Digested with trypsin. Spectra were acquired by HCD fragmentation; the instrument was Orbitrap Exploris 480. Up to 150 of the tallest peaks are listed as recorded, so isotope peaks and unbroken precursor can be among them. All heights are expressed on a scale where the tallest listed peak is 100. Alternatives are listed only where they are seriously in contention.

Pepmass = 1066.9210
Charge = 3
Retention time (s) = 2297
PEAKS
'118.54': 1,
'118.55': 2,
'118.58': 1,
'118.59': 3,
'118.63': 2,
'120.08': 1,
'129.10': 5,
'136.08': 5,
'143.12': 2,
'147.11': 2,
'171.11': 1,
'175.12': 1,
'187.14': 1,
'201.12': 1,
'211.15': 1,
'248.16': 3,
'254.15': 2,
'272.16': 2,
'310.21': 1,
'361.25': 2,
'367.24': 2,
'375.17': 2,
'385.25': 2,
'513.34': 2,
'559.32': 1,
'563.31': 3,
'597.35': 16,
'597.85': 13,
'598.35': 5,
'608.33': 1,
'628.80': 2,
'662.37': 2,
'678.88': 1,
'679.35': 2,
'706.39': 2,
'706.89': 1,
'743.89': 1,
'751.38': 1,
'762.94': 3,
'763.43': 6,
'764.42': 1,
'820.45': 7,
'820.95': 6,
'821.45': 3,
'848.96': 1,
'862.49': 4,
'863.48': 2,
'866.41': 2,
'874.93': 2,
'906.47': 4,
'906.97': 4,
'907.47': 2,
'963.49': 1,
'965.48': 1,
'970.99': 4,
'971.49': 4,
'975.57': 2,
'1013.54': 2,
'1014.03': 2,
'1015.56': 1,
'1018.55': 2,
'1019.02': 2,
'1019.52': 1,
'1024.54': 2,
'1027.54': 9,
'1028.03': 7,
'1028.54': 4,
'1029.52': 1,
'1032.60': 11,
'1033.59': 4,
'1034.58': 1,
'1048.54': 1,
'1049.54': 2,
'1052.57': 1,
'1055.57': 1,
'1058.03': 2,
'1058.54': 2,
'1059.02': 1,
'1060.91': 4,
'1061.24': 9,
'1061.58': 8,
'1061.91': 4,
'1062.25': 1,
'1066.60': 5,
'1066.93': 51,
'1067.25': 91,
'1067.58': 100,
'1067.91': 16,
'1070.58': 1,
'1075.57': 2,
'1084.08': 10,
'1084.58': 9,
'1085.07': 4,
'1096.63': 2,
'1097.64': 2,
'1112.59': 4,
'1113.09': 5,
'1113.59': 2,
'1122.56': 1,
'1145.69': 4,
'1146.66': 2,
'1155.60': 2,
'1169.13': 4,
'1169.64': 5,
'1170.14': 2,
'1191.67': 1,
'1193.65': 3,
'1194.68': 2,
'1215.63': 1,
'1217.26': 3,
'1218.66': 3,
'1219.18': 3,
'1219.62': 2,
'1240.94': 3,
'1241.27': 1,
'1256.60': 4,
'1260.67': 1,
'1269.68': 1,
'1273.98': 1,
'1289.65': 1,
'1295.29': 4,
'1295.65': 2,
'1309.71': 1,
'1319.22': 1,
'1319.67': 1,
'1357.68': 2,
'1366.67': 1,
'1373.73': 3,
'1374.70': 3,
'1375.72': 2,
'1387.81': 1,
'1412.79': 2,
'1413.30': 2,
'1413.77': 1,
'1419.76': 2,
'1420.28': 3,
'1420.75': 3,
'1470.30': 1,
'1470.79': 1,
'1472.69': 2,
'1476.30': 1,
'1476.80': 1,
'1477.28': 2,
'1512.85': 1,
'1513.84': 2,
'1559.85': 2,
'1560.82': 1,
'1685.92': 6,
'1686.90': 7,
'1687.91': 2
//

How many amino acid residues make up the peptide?
It contains 29 residues.

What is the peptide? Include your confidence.
* KMDTENVKRLPVIDGDELLGIVTVSDITK 0.99

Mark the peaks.
147.11 -> y1 +K | 248.16 -> y2 +T | 361.25 -> y3 +I | 563.31 -> y5 +SD | 662.37 -> y6 +V | 763.43 -> y7 +T | 862.49 -> y8 +V | 975.57 -> y9 +I | 1032.60 -> y10 +G | 1145.69 -> y11 +L | 1387.81 -> y13 +EL | 1559.85 -> y15 +GD | 1412.79 -> y26++ | 1470.30 -> y27++ +D | 375.17 -> b3 +KMD | 608.33 -> b10++ | 706.39 -> b12++ +PV | 762.94 -> b13++ +I | 820.45 -> b14++ +D | 848.96 -> b15++ +G | 906.47 -> b16++ +D | 970.99 -> b17++ +E | 1027.54 -> b18++ +L | 1084.08 -> b19++ +L | 1112.59 -> b20++ +G | 1169.13 -> b21++ +I | 1218.66 -> b22++ +V | 1419.76 -> b26++ | 1476.30 -> b27++ +I | 129.10 -> y1-H2O | 1015.56 -> y10-NH3 | 1019.02 -> b18-NH3++ | 1075.57 -> b19-NH3++ | 1260.67 -> b23-NH3++ | 1309.71 -> b24-H2O++ | 1060.91 -> precursor-H2O+++ | 1066.93 -> precursor+++ | 201.12 -> int. VT | 211.15 -> int. LP | 310.21 -> int. LPV | 706.89 -> b12++ iso1 | 764.42 -> y7 iso1 | 820.95 -> b14++ iso1 | 821.45 -> b14++ iso2 | 971.49 -> b17++ iso1 | 1019.52 -> b18-NH3++ iso1 | 1028.03 -> b18++ iso1 | 1028.54 -> b18++ iso2 | 1061.24 -> precursor-H2O+++ iso1 | 1061.58 -> precursor-H2O+++ iso2 | 1061.91 -> precursor-H2O+++ iso3 | 1067.25 -> precursor+++ iso1 | 1084.58 -> b19++ iso1 | 1113.09 -> b20++ iso1 | 1113.59 -> b20++ iso2 | 1169.64 -> b21++ iso1 | 1170.14 -> b21++ iso2 | 1413.30 -> y26++ iso1 | 1470.79 -> y27++ iso1 | 1476.80 -> b27++ iso1 | 1477.28 -> b27++ iso2
Probable second peptide in the scan: GITIYAANVSM(+15.99)VHEYSGKEYLINLIDTPGHVDFGGDVTR (4+, m/z 1067.79): 171.11 -> b2 | 175.12 -> y1 | 272.16 -> b3 | 385.25 -> b4 | 751.38 -> y7 | 1256.60 -> y12 | 1472.69 -> y14